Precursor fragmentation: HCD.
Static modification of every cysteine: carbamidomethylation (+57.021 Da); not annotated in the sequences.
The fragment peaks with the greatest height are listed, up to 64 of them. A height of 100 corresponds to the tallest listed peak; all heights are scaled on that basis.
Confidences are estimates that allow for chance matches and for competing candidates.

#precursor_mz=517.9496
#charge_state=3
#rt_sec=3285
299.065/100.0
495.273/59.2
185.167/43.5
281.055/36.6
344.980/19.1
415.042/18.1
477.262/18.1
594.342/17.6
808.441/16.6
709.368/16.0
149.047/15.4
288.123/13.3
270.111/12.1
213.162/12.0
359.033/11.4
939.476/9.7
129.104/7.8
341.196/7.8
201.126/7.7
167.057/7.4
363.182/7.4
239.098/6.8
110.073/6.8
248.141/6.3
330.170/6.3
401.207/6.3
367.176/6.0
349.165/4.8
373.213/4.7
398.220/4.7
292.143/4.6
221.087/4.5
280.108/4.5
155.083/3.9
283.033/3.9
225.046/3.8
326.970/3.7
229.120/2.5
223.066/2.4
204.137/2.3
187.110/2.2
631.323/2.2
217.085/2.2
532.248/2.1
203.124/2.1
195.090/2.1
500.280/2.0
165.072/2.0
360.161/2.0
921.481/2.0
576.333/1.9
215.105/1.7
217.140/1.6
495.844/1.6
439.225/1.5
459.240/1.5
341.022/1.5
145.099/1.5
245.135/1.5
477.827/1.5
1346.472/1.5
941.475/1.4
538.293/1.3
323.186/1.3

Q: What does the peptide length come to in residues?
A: 15 residues long.

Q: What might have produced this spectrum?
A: VLATDLMVDVPGHGK - 99%

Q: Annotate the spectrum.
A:
- 204.137: y2+
- 341.196: y3+
- 398.220: y4+
- 495.273: y5+
- 248.141: y5++
- 594.342: y6+
- 709.368: y7+
- 808.441: y8+
- 939.476: y9+
- 213.162: b2+
- 500.280: b5+
- 129.104: y1-H2O+
- 187.110: y2-NH3+
- 323.186: y3-H2O+
- 921.481: y9-H2O+
- 185.167: a2+
- 270.111: internal ATD-H2O
- 288.123: internal ATD
- 292.143: internal PGH
- 330.170: internal TDL
- 349.165: internal PGHG
- 360.161: internal DLM
- 401.207: internal LATD
- 110.073: imm. H

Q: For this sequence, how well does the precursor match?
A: theoretical_mz=517.9448; error=+9.2 ppm.

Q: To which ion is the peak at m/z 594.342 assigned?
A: The peak at m/z 594.342 is the ion y6+, which here means the last 6 residues (VPGHGK), charge 1+.

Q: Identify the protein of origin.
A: Trans-3-hydroxy-L-proline dehydratase (L3HYPDH, Q96EM0), residues 166 to 180.